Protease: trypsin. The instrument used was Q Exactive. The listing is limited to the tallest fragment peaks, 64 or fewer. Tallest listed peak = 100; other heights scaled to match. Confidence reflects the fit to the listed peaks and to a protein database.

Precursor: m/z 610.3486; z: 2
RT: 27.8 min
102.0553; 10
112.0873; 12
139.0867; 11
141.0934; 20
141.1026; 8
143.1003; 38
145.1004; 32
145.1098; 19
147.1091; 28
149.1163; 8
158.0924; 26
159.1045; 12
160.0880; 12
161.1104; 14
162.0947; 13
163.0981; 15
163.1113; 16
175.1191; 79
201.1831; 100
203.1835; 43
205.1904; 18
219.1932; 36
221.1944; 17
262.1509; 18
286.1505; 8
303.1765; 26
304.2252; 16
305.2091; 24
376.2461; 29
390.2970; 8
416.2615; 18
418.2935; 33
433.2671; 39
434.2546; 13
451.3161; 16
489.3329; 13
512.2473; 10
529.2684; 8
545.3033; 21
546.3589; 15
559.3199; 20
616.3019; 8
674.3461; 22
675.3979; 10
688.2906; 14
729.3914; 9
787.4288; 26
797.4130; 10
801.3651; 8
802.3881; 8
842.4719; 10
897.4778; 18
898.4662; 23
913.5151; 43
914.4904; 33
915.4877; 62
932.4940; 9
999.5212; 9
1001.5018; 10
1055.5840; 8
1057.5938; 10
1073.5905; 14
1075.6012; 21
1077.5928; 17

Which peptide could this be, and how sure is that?
* (+304.21)-QLEEQLR, 0.98

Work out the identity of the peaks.
immonium E = 102.0553 | immonium R-NH3 = 112.0873 | y1-NH3+ = 158.0924 | y1+ = 175.1191 | y3+ = 416.2615 | b1+ = 433.2671 | y4+ = 545.3033 | b2+ = 546.3589 | y5+ = 674.3461 | b3+ = 675.3979 | y6+ = 787.4288 | b5-H2O+ = 914.4904 | b5+ = 932.4940

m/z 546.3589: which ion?
Identity of m/z 546.3589: b2+ - the first 2 residues (QL), charge 1+.